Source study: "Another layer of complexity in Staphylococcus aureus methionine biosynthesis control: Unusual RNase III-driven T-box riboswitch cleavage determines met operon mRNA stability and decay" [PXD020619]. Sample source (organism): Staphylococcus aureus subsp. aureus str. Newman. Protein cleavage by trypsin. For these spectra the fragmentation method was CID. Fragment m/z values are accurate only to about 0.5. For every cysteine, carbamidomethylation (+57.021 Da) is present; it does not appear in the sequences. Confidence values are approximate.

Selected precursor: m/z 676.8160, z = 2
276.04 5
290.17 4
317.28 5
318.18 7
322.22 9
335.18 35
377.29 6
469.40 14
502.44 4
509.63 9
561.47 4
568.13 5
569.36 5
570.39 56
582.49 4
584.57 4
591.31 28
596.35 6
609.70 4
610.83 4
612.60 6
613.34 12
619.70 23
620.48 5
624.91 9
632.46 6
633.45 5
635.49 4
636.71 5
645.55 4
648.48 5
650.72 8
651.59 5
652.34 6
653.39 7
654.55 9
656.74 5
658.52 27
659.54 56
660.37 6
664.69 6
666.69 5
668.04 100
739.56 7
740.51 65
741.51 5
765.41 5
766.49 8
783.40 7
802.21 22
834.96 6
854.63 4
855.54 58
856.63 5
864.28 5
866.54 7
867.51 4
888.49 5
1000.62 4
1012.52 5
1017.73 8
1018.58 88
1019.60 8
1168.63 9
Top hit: NGYYDGITFHR(+10)
Confidence: almost certain
Modifications: a heavy SILAC label on R11
Chemical formula: C55[13C]6H83N13[15N]4O18
Calculated mass: 1351.6185 Da
Mass error: -0.8 ppm
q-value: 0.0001
Species: Staphylococcus aureus
Precursor neutral mass: 1351.617 Da
Order taken from the database: G6-I7
Fragment assignments: 322.22 y2 +HR(+10), 469.40 y3 +F, 570.39 y4 +T, 740.51 y6 +GI, 855.54 y7 +D, 1018.58 y8 +Y, 591.31 y9 2+ +Y, 619.70 y10 2+ +G, 335.18 b3 +NGY, 613.34 b5 +YD, 783.40 b7 +GI, 1168.63 b10 +TFH, 1000.62 y8-H2O, 317.28 b3-H2O, 318.18 b3-NH3, 596.35 b5-NH3, 652.34 b6-H2O, 653.39 b6-NH3, 765.41 b7-H2O, 766.49 b7-NH3, 866.54 b8-H2O, 668.04 precursor-H2O 2+, 741.51 y6 isotope, 856.63 y7 isotope, 1019.60 y8 isotope